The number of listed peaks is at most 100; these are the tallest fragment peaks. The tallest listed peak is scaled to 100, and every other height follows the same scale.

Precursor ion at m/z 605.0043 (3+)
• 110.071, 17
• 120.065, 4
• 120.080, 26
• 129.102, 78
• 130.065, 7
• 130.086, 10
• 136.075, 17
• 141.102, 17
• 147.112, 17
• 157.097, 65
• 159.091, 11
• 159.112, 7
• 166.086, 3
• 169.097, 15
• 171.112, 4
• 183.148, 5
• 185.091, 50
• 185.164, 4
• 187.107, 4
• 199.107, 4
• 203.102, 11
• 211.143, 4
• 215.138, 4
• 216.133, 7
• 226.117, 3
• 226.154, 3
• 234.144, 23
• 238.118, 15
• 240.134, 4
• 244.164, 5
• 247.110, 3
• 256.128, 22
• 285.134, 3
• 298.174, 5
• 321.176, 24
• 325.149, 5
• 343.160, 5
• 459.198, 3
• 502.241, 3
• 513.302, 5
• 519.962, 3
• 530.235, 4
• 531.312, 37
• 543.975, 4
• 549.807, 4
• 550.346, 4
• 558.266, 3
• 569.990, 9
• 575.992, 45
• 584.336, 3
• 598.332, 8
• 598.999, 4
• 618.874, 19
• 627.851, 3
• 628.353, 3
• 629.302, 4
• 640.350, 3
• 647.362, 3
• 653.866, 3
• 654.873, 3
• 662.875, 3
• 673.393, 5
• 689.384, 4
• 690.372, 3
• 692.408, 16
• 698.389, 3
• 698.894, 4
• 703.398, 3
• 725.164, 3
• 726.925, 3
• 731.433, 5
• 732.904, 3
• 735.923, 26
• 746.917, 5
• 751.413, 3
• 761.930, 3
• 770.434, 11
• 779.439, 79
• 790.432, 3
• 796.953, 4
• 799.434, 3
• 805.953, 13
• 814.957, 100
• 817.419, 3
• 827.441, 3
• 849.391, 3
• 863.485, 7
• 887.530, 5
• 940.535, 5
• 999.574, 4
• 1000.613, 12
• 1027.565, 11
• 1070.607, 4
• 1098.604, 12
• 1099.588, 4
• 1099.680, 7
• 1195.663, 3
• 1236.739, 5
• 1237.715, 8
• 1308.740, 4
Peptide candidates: {"SPASSFHVLRSLPLSSK": 0.99}
PTMs: none
Elemental formula: C81H133N23O24
Calculated mass: 1811.9894 Da
Precursor mass error: +0.9 ppm
Intensity explained: 76%
Backbone bonds with an ion: 15 of 16
Measured neutral mass: 1811.991 Da
Interpreted peaks:
H immonium	110.07
F immonium	120.08
y1-H2O	129.10
y1-NH3	130.09
internal-PA-CO	141.10
y1	147.11
a2	157.10
internal-PA	169.10
internal-LP-CO	183.15
b2	185.09
internal-LP	211.14
y2-H2O	216.13
y2	234.14
b3-H2O	238.12
b3	256.13
internal-FH	285.13
internal-SLP	298.17
y3	321.18
b4-H2O	325.15
b4	343.16
internal-SSFH	459.20
y5-H2O	513.30
y14+++	519.96
y5	531.31
y10++	550.35
y16+++	575.99
prec-H2O+++	599.00
y11++	618.87
b13++	690.37
y12++	692.41
y13-H2O++	726.93
y7	731.43
y13++	735.92
b14++	746.92
y14-H2O++	770.43
y14++	779.44
b15++	790.43
y15-H2O++	805.95
y15++	814.96
y16++	863.49
y8	887.53
y9	1000.61
y10	1099.68
y11	1236.74

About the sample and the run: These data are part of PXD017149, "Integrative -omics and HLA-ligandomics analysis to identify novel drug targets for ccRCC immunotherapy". In terms of species, the sample is from Homo sapiens. HLA class I (W6/32) and class II (Tü39, L243) peptide complexes immunoaffinity purified from tissue; peptides analysed by reversed-phase nanoLC-MS/MS on LTQ Orbitrap, five technical replicates per sample; Proteome Discoverer search, unspecific cleavage, 5% FDR. Experimental condition: material: tumor tissue; clinical group: clear cell renal cell carcinoma; extract: HLA class II peptides (Tü39 and L243 immunoprecipitation). No protease step here; the peptides were measured undigested. Which instrument and fragmentation? LTQ Orbitrap and HCD.